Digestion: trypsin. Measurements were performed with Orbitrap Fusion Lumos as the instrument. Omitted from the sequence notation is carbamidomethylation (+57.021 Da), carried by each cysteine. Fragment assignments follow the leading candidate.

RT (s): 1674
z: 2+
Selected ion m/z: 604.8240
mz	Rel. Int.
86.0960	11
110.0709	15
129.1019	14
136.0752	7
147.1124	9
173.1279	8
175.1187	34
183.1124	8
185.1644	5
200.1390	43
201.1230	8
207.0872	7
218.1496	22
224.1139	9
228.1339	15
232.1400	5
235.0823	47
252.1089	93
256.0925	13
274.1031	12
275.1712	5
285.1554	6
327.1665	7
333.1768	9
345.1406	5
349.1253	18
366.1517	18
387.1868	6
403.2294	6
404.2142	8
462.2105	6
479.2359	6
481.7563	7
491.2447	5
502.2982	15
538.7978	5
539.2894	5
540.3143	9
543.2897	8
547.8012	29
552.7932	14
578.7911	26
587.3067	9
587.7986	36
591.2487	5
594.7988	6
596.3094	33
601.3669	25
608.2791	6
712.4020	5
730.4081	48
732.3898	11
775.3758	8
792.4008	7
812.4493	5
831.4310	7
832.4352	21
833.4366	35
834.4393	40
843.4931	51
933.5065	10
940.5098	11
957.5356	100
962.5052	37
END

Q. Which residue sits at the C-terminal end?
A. R (arginine).

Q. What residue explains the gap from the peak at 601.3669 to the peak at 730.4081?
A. Spacing 129.0412 -> glutamate (E), residue mass 129.0426.

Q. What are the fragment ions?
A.
y1 +R: 175.1187
y3 +ID: 403.2294
y4 +V: 502.2982
y5 +V: 601.3669
y6 +E: 730.4081
y7 +I: 843.4931
y8 +N: 957.5356
y9^2 +H: 547.8012
b2 +NH: 252.1089
b3 +N: 366.1517
b4 +I: 479.2359
b5 +E: 608.2791
y6-18: 712.4020
y8-17: 940.5098
y9-18^2: 538.7978
y9-17^2: 539.2894
b2-17: 235.0823
b3-17: 349.1253
b4-17: 462.2105
b5-17: 591.2487
a2: 224.1139
precursor-17^2: 596.3094
internal NI-28: 200.1390
internal NI: 228.1339
Imm-L/I: 86.0960
Imm-H: 110.0709

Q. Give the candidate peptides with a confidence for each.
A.
* NHNIEVVIDR	99%

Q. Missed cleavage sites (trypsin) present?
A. None present.

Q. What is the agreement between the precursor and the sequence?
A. The m/z should be 604.8227 in theory, so the error is +2.1 ppm.